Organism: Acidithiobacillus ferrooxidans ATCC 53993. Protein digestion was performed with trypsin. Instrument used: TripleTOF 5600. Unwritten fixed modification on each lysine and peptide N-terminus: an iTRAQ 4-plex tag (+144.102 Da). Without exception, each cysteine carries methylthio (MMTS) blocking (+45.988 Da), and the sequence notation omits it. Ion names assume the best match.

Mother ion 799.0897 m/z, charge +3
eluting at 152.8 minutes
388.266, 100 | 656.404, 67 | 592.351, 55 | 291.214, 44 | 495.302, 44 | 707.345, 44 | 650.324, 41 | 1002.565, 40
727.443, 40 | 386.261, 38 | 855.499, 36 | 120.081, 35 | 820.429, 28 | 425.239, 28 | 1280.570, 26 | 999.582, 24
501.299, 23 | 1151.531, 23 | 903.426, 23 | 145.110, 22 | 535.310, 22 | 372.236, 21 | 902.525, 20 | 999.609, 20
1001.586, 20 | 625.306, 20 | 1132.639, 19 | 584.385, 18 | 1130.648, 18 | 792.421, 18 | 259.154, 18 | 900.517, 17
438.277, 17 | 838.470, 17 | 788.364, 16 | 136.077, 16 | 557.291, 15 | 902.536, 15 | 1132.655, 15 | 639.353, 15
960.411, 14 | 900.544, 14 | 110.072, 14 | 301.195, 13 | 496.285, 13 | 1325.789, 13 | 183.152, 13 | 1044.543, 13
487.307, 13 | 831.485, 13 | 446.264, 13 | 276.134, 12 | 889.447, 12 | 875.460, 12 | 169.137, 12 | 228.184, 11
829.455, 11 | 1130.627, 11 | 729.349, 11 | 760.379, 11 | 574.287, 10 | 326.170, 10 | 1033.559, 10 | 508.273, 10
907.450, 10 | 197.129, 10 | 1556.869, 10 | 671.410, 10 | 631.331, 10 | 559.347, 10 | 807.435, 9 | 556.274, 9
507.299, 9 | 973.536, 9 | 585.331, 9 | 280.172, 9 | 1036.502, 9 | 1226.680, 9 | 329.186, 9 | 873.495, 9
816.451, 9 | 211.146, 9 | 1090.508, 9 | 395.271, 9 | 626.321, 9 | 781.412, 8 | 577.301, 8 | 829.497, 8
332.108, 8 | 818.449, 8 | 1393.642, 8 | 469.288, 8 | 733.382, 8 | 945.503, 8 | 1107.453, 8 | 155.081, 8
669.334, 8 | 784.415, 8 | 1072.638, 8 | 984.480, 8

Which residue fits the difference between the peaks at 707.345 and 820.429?
The spacing comes out at 113.084. That corresponds to leucine or isoleucine (L/I), residue mass 113.084.

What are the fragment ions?
* 446.264 = y4
* 559.347 = y5
* 656.404 = y6
* 727.443 = y7
* 855.499 = y8
* 1002.565 = y9
* 259.154 = b1
* 372.236 = b2
* 650.324 = b4
* 707.345 = b5
* 820.429 = b6
* 907.450 = b7
* 1036.502 = b8
* 1151.531 = b9
* 1280.570 = b10
* 1393.642 = b11
* 838.470 = y8-NH3
* 1226.680 = y11-H2O
* 889.447 = b7-H2O
* 507.299 = a3
* 332.108 = int SED
* 120.081 = Imm-F
* 136.077 = Imm-Y
* 145.110 = cleaved tag

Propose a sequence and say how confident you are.
NLYDGISEDELFQAPILASR
Confidence in the match: probable, 90%
Lower-ranked matches: none close

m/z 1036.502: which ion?
mz=1036.502; ion=b8; description=the first 8 residues (NLYDGISE), charge 1+

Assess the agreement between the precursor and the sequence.
With a calculated m/z of 799.0802, the error comes to +11.8 ppm.

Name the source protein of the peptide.
Ribonucleoside-diphosphate reductase (A4H96_08765, A0A179BIT8), residues 182 to 201 (not unique: other genes encoding it, 1).

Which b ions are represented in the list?
b1, b2, b4, b5, b6, b7, b8, b9, b10 and b11.